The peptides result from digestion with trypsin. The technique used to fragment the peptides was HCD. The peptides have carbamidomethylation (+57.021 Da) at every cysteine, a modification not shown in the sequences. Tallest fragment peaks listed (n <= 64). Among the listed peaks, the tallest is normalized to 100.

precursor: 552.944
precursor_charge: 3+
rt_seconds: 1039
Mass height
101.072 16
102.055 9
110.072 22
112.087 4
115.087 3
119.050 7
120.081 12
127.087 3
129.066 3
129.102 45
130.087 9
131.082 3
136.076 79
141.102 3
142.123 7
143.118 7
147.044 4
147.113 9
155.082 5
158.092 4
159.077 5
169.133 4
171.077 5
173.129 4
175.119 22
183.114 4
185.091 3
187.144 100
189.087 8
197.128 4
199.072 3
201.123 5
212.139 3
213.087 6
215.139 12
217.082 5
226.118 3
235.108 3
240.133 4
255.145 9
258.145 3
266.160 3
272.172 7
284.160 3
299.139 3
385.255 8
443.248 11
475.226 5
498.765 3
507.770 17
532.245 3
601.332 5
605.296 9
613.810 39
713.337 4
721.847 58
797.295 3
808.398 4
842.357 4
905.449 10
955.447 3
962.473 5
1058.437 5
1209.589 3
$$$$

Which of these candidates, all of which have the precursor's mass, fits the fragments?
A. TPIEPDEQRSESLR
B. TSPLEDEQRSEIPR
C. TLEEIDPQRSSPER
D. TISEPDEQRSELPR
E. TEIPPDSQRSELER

The answer is D.

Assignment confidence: very strong, 99%
Matched peaks: {"101.07": "immonium Q", "102.06": "immonium E", "112.09": "immonium R-NH3", "158.09": "y1-NH3", "173.13": "internal IS-CO", "175.12": "y1", "183.11": "internal IS-H2O", "185.09": "internal PD-CO", "187.14": "a2", "189.09": "internal SE-CO", "197.13": "b2-H2O", "199.07": "internal SE-H2O", "201.12": "internal IS", "213.09": "internal PD", "215.14": "b2", "217.08": "internal SE", "255.15": "y2-NH3", "272.17": "y2", "284.16": "b3-H2O", "385.26": "y3", "443.25": "y7++", "498.77": "y8-H2O++", "507.77": "y8++", "601.33": "y5", "605.30": "y10-NH3++", "613.81": "y10++", "713.34": "y12-NH3++", "721.85": "y12++", "1209.59": "y10-NH3"}